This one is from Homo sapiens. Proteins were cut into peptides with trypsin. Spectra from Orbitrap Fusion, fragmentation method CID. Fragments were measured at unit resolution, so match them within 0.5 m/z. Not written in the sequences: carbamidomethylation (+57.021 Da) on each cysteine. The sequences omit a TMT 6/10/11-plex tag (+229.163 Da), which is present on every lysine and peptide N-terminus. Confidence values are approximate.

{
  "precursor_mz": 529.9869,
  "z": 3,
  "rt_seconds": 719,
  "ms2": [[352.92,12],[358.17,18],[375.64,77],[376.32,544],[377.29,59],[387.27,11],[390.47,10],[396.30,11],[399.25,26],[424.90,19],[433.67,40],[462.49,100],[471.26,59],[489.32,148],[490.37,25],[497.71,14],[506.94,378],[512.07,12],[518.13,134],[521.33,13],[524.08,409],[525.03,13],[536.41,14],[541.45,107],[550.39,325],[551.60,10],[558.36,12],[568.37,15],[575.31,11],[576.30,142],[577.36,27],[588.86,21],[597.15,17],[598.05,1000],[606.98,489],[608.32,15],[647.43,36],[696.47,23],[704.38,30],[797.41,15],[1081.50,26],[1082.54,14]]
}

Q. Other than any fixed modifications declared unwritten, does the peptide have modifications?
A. Negative.

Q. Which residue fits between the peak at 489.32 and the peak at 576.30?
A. The distance between the peaks is 86.98, which fits the residue mass of serine (S), 87.03.

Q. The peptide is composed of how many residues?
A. Length: 12 residues.

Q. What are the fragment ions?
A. y1 376.32 | y1 iso1 377.29 | b6 2+ 399.25 | b7-H2O 2+ 433.67 | b8-H2O 2+ 462.49 | y2 489.32 | y2 iso1 490.37 | b9 2+ 506.94 | parent-H2O 3+ 524.08 | b10-H2O 2+ 541.45 | b10 2+ 550.39 | y3 576.30 | y3 iso1 577.36 | b11-H2O 2+ 598.05 | b11 2+ 606.98 | y4 647.43 | b5 696.47 | y5 704.38 | b6 797.41 | b10-H2O 1081.50

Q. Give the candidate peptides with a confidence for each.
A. QPLGATSGASLK [near certain, 99%]

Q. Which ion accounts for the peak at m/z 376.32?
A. Peak at m/z 376.32, assigned y1: the last residue (K), charge 1+.

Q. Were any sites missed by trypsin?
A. It has none.